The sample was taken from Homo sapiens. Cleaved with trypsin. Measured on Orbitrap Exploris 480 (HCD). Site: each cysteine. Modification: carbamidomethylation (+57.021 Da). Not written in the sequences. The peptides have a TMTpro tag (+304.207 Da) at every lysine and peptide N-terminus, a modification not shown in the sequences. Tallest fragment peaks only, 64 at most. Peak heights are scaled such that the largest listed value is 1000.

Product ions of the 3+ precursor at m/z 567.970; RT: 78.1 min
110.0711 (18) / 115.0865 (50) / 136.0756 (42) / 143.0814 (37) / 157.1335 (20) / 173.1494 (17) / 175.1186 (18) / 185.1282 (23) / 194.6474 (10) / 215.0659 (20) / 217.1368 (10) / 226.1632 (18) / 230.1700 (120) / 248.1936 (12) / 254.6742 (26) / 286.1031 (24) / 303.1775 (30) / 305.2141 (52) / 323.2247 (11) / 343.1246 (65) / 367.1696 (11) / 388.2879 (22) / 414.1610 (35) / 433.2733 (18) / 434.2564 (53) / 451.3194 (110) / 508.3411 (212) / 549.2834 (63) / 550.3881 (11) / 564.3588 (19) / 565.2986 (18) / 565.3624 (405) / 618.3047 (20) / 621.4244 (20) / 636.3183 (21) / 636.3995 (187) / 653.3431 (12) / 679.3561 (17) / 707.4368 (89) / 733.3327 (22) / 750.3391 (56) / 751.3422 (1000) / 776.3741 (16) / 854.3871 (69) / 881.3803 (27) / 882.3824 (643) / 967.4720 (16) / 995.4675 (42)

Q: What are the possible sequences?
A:
1) EDSDMLAAGGK, probability 0.99

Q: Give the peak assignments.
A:
451.32,y1
226.16,y1++
508.34,y2
254.67,y2++
565.36,y3
636.40,y4
707.44,y5
434.26,b1
549.28,b2
636.32,b3
751.34,b4
882.38,b5
995.47,b6
618.30,b3-H2O
733.33,b4-H2O
854.39,a5
967.47,a6
115.09,internal AA-CO
143.08,internal AA
157.13,internal LA-CO
185.13,internal LA
305.21,cleaved tag

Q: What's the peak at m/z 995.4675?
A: At m/z 995.4675 the ion is b6, which denotes the first 6 residues (EDSDML), charge 1+.

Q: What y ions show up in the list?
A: y1, y2, y3, y4 and y5.

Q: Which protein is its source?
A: Reticulon-4 (RTN4, Q9NQC3), residues 401 to 411.

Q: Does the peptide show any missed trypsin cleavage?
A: Zero missed sites.